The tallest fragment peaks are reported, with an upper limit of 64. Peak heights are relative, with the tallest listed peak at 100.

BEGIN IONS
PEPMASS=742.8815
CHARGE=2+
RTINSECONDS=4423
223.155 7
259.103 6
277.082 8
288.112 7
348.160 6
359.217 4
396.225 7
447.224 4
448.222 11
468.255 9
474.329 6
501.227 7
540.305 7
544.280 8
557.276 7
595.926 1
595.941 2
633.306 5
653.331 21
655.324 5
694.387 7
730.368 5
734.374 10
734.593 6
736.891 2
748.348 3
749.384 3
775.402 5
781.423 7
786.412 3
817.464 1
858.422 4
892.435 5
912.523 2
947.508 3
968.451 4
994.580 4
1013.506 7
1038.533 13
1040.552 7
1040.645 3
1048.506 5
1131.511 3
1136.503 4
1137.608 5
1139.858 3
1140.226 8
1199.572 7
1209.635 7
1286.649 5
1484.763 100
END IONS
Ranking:
1. EFAVWAKPFFDK (prob. 90%)
Chemical formula: C75H101N15O17; Error: -1.0 ppm; Share of listed intensity explained: 44%; Source protein: SnoaL-like domain-containing protein (SAMN05444388_101607, A0A1M5GX70)
Ions assigned: p = 1484.76, y5 = 653.33, y8 = 1038.53, p-NH3^2 = 734.37, y6 = 781.42, b3 = 348.16, b5 = 633.31, y9 = 1137.61, b4 = 447.22

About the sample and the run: Species: Flavobacterium johnsoniae. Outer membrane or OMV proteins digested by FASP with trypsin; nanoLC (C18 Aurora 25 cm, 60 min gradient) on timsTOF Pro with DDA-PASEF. Conditions of this sample: medium: CYE medium. Cleaved with trypsin. Instrument of acquisition: timsTOF Pro.